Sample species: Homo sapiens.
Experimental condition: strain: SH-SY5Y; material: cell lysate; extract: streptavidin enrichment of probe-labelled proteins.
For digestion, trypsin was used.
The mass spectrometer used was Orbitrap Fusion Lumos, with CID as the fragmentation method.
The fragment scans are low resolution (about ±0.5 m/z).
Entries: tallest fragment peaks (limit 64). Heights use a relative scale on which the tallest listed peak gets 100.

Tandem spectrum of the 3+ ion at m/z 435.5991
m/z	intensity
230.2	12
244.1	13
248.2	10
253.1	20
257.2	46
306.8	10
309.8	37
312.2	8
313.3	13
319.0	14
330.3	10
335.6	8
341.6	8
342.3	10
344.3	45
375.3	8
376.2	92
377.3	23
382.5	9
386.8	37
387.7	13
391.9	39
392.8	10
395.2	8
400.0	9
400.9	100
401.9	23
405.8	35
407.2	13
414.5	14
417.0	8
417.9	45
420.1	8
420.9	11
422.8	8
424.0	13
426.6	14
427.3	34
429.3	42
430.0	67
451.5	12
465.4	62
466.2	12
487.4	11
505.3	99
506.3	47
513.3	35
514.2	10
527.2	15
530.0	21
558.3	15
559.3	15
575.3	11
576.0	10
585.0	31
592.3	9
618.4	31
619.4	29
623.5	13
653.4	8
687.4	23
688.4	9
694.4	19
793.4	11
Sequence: AK(tmt)EELEK(tmt)
Estimated probability: 55%
Could also be: (tmt)-SIEQLEK(tmt) (confidence 10%); (tmt)-LSQELEK(tmt) (confidence 5%); something else (confidence 30%)
More than one peptide fits the precursor and some of the fragments.
Observed mass: 1303.775 Da
Identified fragments for the leading candidate: 376.2 is y1; 505.3 is y2; 618.4 is y3; 309.8 is y3^2+; 429.3 is b2; 558.3 is b3; 687.4 is b4; 344.3 is b4^2+; 400.9 is b5^2+; 465.4 is b6^2+; 487.4 is y2-H2O; 377.3 is y1 isotope; 688.4 is b4 isotope